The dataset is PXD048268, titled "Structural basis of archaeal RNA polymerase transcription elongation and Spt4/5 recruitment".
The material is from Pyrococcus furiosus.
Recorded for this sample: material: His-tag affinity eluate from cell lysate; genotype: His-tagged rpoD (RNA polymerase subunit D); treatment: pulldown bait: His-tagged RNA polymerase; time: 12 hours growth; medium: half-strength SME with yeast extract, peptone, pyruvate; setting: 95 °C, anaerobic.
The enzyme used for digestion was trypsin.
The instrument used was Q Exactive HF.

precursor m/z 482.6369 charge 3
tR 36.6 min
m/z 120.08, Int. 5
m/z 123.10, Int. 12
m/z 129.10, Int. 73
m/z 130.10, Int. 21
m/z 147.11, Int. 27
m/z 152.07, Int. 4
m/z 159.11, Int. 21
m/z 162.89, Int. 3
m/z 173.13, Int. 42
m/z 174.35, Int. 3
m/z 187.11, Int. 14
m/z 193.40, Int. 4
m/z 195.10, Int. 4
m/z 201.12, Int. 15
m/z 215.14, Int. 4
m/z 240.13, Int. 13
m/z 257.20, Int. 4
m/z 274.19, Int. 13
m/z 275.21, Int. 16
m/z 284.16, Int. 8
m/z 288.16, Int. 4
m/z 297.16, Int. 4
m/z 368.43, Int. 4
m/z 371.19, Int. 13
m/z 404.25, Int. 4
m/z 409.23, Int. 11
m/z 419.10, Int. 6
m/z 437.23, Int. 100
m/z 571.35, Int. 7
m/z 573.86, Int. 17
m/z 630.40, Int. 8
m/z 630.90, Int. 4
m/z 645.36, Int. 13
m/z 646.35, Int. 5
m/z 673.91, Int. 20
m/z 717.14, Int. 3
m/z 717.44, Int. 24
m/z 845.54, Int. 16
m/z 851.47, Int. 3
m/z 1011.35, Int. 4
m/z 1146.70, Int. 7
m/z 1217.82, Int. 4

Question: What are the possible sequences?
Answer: VSLSTIKSLIEKK
Posterior probability: 0.99
Alternative assignments: -

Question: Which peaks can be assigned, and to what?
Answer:
mz,ion
147.11,y1
275.21,y2
404.25,y3
717.44,y6
845.54,y7
1146.70,y10
573.86,y10(2+)
630.40,y11(2+)
673.91,y12(2+)
187.11,b2
129.10,y1-H2O
159.11,a2

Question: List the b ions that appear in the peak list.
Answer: b2.

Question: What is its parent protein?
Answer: DNA-directed RNA polymerase subunit Rpo1C (rpo1C, Q8U0M5), residues 2 to 14.